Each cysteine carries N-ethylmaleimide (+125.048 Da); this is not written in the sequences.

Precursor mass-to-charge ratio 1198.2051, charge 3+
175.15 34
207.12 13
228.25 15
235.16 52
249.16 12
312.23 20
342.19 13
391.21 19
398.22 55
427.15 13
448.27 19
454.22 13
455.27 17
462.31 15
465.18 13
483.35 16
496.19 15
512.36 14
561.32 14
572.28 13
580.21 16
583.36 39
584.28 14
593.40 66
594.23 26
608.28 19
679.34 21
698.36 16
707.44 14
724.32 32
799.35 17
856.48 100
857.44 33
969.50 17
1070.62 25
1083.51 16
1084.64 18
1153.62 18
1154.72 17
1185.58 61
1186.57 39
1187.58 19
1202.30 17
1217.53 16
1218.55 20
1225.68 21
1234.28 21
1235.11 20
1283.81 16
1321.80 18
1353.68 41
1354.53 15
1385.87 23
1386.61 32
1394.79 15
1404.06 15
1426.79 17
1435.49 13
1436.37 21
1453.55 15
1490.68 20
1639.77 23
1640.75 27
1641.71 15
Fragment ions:
175.15 y1 +R
312.23 y2 +H
496.19 y4 +AL
583.36 y5 +S
698.36 y6 +D
799.35 y7 +T
856.48 y8 +G
969.50 y9 +I
1070.62 y10 +T
1217.53 y11 +M[+15.9949]
1490.68 y14 +GTD
1234.28 y22²⁺
1283.81 y23²⁺ +V
1385.87 y25²⁺ +GM[+15.9949]
1435.49 y26²⁺ +V
235.16 b2 +YA
398.22 b3 +Y
724.32 b6 +LNV
608.28 b5-NH3
707.44 b6-NH3
207.12 a2
483.35 a4
584.28 y5 M+1
857.44 y8 M+1
Proposed peptide: YAYLNVVGM[+15.9949]VGSIDNDFCGTDM[+15.9949]TIGTDSALHR
Assignment confidence: 99%
Mods: oxidation on M9 and oxidation on M22 | Cleavages seen: 17 of 31 | Protein match: ATP-dependent 6-phosphofructokinase, platelet type (PFKP, Q01813) | Protein positions: 162-193 | Organism: Homo sapiens | Measured neutral mass: 3591.593 Da | Stretches of unproven order: Y1-A2, L4-V6, G8-M9, G11-C18, G19-D21, A29-L30

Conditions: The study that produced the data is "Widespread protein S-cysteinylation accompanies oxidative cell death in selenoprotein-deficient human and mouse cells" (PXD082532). The study covers Homo sapiens and Mus musculus. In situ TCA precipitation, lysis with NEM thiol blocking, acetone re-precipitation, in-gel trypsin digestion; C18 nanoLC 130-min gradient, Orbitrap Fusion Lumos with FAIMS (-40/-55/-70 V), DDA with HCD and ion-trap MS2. Recorded for this sample: extract: in-gel tryptic digest. Digested with trypsin. How were the spectra acquired? On Orbitrap Fusion Lumos, using HCD. Low-resolution MS/MS; allow 0.5 m/z on fragment masses.